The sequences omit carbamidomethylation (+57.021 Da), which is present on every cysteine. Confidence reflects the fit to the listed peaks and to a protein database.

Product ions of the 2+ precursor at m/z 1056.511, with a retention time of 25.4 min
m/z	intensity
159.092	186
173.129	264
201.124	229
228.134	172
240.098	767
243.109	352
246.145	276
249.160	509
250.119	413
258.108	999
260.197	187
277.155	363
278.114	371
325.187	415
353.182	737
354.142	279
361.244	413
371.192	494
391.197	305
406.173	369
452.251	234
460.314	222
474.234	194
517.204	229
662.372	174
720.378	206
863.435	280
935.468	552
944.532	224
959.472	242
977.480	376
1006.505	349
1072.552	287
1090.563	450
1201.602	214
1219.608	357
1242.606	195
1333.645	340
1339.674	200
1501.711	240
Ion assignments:
258.108 → b2
240.098 → b2-H2O
353.182 → b3-H2O
249.160 → YL-CO internal
371.192 → b3
1090.563 → b9
250.119 → NY-CO internal
977.480 → b8
278.114 → NY internal
406.173 → GANY internal
277.155 → YL internal
1219.608 → b10
243.109 → NQ internal
1333.645 → b11
391.197 → y3-H2O
1072.552 → b9-H2O
863.435 → b7
246.145 → y2
959.472 → b8-H2O
1501.711 → b13-NH3
452.251 → b4-H2O
1201.602 → b10-H2O
228.134 → y2-H2O
Top hit: EQIVQQHNIENQGANYLN
Assignment confidence: fairly confident
Next best: none close
Modified residues: none
Calculated monoisotopic mass: 2111.0032 Da
Explained intensity: 67%
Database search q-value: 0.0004
Order not fixed by the main ion series: E1-Q2, V4-H7, Q12-Y16, L17-N18

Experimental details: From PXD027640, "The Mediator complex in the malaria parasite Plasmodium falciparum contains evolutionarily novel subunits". The material is from Plasmodium falciparum 3D7. For digestion, trypsin was used. Data were collected on Q Exactive.